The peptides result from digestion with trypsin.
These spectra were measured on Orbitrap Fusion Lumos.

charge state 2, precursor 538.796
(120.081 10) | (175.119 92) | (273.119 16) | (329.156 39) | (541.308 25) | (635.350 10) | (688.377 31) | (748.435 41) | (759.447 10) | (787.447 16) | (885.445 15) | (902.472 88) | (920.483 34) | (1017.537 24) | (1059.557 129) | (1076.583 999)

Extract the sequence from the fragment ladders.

The precursor ion at m/z 538.796 carries charge 2+, so its neutral mass is 1075.577 Da.

y series, read from the C-terminus, starting from water plus a proton (19.018):
y1 175.119: +156.101 = R
y ion 635.350: +460.231 = a gap (residues unknown)
y ion 748.435: +113.085 = L/I
y ion 920.483: +172.048 = maybe D + G; order not shown
What is left from the last y ion to MH+: 156.10 = R

b fragments, read from the N-terminus, starting with one proton (1.007):
b ion 329.156: +328.149 = a gap (residues unknown)
b ion 541.308: +212.152 = maybe L/I + V; order not shown
b ion 688.377: +147.069 = F
b ion 787.447: +99.070 = V
b ion 902.472: +115.025 = D
Last b -> MH+ - H2O (whole peptide): 156.10 = R

The complement of y 635.350 lies 99.07 from b 541.308: V

These singly charged ions give only part of the sequence: R{172.048}LVFVDR. Leu and Ile weigh the same, so both are written L.

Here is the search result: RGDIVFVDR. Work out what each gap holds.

GD weighs 172.048, for the gap of 172.048.
Total: 1075.577 Da calculated, 1075.577 Da from the precursor.

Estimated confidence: firm
Interpreted peaks: 175.119: y1 +R; 635.350: y5; 748.435: y6 +I; 920.483: y8 +GD; 329.156: b3 +RGD; 541.308: b5 +IV; 688.377: b6 +F; 787.447: b7 +V; 902.472: b8 +D; 273.119: y2-NH3; 885.445: b8-NH3; 759.447: a7; 1076.583: precursor; 120.081: imm(F)